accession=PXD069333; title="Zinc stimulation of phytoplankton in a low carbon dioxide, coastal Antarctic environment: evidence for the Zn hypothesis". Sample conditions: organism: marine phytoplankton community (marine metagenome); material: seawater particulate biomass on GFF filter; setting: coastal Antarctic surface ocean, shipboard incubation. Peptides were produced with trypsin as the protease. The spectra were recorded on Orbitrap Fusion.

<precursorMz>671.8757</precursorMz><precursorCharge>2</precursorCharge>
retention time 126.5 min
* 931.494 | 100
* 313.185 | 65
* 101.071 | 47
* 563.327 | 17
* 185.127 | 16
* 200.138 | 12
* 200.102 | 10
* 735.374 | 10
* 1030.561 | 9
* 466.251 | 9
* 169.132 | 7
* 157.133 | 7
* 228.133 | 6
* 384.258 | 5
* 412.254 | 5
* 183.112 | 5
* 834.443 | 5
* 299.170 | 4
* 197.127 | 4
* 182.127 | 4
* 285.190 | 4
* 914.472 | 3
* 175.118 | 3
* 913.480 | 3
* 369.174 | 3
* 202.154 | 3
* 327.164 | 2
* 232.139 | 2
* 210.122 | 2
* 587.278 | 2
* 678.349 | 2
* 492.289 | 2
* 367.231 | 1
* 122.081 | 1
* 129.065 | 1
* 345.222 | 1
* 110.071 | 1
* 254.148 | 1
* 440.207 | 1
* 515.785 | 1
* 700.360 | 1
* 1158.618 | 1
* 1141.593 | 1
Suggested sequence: IAQVPVGDAFLGR [99%]
PTMs: none
Elemental formula: C61H99N17O17
Theoretical neutral mass: 1341.7405 Da
Mass error: -2.7 ppm
Share of listed intensity explained: 94%
Cleavages seen: 11 of 12
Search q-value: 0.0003
Residues the ladder does not order: I1-A2
Peaks accounted for: y9+ (931.494), b3+ (313.185), immonium Q (101.071), y5+ (563.327), b2+ (185.127), internal-QV-CO (200.138), internal-AQ (200.102), y7+ (735.374), y10+ (1030.561), y9++ (466.251), internal-VP-CO (169.132), a2+ (157.133), internal-QV (228.133), a4+ (384.258), b4+ (412.254), y8+ (834.443), internal-AQV (299.170), internal-VP (197.127), a3+ (285.190), y9-NH3+ (914.472), y1+ (175.118), y9-H2O+ (913.480), internal-PVGD (369.174), y2+ (232.139), internal-PVGDAF (587.278), y6+ (678.349), y4+ (492.289), y3+ (345.222), internal-PVG (254.148), y10++ (515.785), y11+ (1158.618), y11-NH3+ (1141.593)